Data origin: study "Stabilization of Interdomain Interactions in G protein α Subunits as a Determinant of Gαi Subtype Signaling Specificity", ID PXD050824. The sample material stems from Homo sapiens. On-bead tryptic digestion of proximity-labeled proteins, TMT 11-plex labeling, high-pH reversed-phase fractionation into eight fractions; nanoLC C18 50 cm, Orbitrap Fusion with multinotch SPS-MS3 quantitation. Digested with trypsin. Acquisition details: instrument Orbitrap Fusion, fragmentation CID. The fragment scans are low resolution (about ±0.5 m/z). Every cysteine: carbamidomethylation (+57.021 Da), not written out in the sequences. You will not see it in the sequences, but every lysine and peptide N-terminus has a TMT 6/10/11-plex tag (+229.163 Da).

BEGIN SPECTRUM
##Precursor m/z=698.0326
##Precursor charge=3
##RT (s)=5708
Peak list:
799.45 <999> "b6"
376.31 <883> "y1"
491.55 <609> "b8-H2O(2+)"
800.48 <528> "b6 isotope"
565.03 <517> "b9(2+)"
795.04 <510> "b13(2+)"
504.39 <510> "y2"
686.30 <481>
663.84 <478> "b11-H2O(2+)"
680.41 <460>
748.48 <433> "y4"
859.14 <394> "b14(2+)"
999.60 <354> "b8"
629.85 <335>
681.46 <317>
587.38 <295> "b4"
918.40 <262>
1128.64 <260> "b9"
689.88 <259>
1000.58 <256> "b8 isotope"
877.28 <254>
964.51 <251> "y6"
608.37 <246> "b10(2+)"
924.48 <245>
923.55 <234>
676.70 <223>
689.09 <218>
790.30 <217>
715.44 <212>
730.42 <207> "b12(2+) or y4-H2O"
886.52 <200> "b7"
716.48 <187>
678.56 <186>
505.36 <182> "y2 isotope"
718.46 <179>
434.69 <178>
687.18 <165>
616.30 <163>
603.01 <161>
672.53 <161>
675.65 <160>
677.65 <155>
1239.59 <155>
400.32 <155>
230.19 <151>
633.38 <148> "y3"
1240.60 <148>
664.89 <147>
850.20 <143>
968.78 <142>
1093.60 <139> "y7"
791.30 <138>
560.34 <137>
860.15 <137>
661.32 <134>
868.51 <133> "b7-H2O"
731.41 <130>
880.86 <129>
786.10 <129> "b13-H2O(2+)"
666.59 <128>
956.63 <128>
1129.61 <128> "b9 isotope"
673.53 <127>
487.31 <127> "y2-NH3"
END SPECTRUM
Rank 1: DGGQLVSIESEDEQK
P(correct): 99%
Modifications: only the fixed ones
Theoretical neutral mass: 2091.0737 Da
Precursor error: +1.1 ppm
Protein: Layilin (LAYN, Q6UX15)
Residues: 74-88
Organism: Homo sapiens
Observed mass: 2091.076 Da